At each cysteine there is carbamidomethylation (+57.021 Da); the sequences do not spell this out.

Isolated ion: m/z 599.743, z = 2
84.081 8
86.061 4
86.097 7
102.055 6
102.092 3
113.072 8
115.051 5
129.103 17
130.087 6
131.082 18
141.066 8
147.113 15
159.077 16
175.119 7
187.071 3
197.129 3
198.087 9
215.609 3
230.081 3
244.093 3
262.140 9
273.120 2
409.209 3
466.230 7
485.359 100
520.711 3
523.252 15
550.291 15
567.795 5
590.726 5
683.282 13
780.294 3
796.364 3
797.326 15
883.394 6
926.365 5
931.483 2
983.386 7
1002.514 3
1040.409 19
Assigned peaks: 1040.409 [y10]; 131.082 [a2]; 129.103 [y1-H2O]; 159.077 [b2]; 147.113 [y1]; 797.326 [y7]; 523.252 [y5]; 683.282 [y6]; 262.140 [y2]; 198.087 [b3-H2O]; 84.081 [immonium K-NH3]; 141.066 [b2-H2O]; 983.386 [y9]; 466.230 [y4]; 102.055 [immonium E]; 130.087 [y1-NH3]; 115.051 [GG internal]; 926.365 [y8]; 244.093 [EN internal]; 409.209 [y3]; 780.294 [y7-NH3]; 520.711 [y10^2]; 187.071 [GE internal]; 273.120 [b4]
Rank 1: GTGGENCGGFDK
Probability: 99%
Elemental formula: C47H71N15O20S | Calculated monoisotopic mass: 1197.4721 Da | Matched intensity: 55% | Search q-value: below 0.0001 | From protein: WSC domain-containing protein (Esi_0546_0003, D7G445) | Position in protein: 105-116 | Neutral mass: 1197.471 Da

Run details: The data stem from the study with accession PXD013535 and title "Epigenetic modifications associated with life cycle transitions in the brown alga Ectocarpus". The sample material stems from Ectocarpus siliculosus. Experimental condition: strain: Ec32; material: histones from isolated nuclei; extract: acid-extracted histones, SDS-PAGE gel band, protease digest. Proteins were cut into peptides with trypsin. Recorded with HCD fragmentation (instrument: Q Exactive HF-X).